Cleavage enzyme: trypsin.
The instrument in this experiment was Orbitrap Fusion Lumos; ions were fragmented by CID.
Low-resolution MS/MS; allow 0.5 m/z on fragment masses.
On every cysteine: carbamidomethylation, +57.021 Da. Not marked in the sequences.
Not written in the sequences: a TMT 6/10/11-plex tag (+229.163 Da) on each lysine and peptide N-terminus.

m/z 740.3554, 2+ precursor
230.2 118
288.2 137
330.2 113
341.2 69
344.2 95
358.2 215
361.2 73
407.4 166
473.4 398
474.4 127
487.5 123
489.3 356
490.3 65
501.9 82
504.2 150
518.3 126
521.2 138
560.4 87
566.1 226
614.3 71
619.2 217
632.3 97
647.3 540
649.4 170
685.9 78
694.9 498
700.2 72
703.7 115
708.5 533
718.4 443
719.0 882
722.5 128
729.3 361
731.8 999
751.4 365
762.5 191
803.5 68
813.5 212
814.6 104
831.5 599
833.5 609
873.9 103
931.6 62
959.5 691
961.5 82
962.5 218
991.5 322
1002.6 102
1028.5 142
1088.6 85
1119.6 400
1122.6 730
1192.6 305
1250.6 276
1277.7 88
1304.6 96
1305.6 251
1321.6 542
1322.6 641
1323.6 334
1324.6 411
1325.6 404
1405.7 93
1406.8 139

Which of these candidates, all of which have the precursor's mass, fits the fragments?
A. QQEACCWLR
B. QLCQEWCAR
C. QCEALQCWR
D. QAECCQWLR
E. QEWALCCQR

C.

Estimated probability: 0.99
Ions assigned: a1 at 330.2, y2-NH3 at 344.2, b1 at 358.2, y2 at 361.2, y3-NH3 at 504.2, b2 at 518.3, y3 at 521.2, y4-NH3 at 632.3, b3 at 647.3, y4 at 649.4, b4 at 718.4, prec-H2O^2+ at 731.8, y5 at 762.5, a5 at 803.5, b5-H2O at 813.5, b5-H2O 13C at 814.6, b5 at 831.5, y6 at 833.5, a6 at 931.6, b6 at 959.5, y7 at 962.5, b7 at 1119.6, y8 at 1122.6, a8 at 1277.7, b8 at 1305.6